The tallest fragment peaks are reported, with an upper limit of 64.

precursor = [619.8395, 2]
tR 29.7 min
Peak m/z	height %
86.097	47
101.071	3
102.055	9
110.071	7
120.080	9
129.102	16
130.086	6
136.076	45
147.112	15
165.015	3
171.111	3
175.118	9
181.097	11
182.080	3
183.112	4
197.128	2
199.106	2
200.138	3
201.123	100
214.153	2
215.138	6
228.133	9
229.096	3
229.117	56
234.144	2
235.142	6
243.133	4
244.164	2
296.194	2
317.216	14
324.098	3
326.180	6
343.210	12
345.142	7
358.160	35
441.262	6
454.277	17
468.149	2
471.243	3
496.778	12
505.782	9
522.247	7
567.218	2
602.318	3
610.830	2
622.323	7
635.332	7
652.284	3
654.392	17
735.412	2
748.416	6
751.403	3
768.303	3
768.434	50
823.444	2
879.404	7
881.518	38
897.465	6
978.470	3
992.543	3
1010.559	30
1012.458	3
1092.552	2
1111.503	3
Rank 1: DLEINSIHGLK
How sure: 99%
Mods: none | Calculated mass: 1237.6667 Da | Mass error: -1.8 ppm | Explained intensity: 72% | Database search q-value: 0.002
What each peak is: 86.097 [immonium L/I]; 102.055 [immonium E]; 110.071 [immonium H]; 129.102 [y1-H2O]; 130.086 [y1-NH3]; 147.112 [y1]; 171.111 [int(GL)]; 200.138 [int(IN-CO)]; 201.123 [a2]; 215.138 [int(LE-CO)]; 228.133 [int(IN)]; 229.117 [b2]; 243.133 [int(LE)]; 317.216 [y3]; 358.160 [b3]; 441.262 [y8^2]; 454.277 [y4]; 471.243 [b4]; 496.778 [y9-H2O^2]; 505.782 [y9^2]; 610.830 [precursor-H2O^2]; 654.392 [y6]; 751.403 [y7-NH3]; 768.434 [y7]; 881.518 [y8]; 992.543 [y9-H2O]; 1010.559 [y9]

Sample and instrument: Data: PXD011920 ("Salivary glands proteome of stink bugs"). The sample: material: salivary glands (mature females); extract: soluble protein, trypsin digest. Proteolysis was carried out with trypsin. MS/MS acquired on Q Exactive Plus.